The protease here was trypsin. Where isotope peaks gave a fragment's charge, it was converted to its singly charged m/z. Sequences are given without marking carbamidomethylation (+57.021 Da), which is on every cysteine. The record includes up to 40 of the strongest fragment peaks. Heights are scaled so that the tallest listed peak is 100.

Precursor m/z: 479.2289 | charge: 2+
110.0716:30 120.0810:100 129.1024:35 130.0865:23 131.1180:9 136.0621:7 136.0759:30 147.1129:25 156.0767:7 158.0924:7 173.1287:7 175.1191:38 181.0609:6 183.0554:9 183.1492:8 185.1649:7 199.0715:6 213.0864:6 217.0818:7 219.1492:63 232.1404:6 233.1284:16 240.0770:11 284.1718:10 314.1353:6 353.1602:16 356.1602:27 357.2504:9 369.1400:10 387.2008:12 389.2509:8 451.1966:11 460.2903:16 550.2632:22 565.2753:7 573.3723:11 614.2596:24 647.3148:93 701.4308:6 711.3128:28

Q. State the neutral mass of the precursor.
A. The expression (m/z − 1.00728) × 2 evaluates to 956.443 Da.

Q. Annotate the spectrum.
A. 120.0810 imm(F) | 136.0759 imm(Y) | 158.0924 y1-17 | 175.1191 y1 | 219.1492 a2 | 356.1602 y5(2+) | 387.2008 y3-64 | 451.1966 y3 | 550.2632 y4-64 | 614.2596 y4 | 647.3148 y5-64 | 711.3128 y5

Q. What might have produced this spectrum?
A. FVPYM[+15.9949]ER
Certainty: 98%
Could also be: none